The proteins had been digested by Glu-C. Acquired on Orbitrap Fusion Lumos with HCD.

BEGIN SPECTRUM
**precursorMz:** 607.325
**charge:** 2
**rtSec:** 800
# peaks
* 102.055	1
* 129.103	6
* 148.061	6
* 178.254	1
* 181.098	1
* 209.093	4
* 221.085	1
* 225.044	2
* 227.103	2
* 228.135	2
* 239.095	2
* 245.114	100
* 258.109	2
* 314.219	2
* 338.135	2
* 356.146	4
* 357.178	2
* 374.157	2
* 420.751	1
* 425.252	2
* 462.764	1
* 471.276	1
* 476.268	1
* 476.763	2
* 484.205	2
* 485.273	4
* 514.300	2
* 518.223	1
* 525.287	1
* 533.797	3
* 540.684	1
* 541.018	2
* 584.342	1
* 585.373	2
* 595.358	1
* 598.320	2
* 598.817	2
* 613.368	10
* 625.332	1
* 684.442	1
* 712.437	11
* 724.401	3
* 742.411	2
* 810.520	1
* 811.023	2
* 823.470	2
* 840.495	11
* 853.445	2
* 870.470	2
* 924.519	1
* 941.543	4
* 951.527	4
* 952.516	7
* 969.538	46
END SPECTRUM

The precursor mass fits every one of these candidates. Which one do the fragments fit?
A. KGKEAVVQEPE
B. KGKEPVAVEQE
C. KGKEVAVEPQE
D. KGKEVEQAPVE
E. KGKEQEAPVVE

A (KGKEAVVQEPE). b and y ion matches: 12 for A, 3 for B, 5 for C, 4 for D and 3 for E.

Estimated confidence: secure
Peak assignments:
y2	245.11
b9	969.54
b8	840.50
b7	712.44
b6	613.37
b9-NH3	952.52
y1	148.06
b9-H2O	951.53
b9(2+)	485.27
y3-H2O	356.15
a9	941.54
b10(2+)	533.80
b5	514.30
y2-H2O	227.10
precursor-NH3(2+)	598.82
internal-VQ	228.14
y3	374.16
b8-NH3	823.47
b3	314.22
internal-QE	258.11
b9-NH3(2+)	476.76
internal-VQE	357.18
y4-H2O	484.21
a6	585.37
b4-H2O	425.25
precursor-H2O(2+)	598.32
immonium E	102.06
a7	684.44
b8(2+)	420.75
b9-H2O(2+)	476.27
b10-NH3(2+)	525.29
b6-H2O	595.36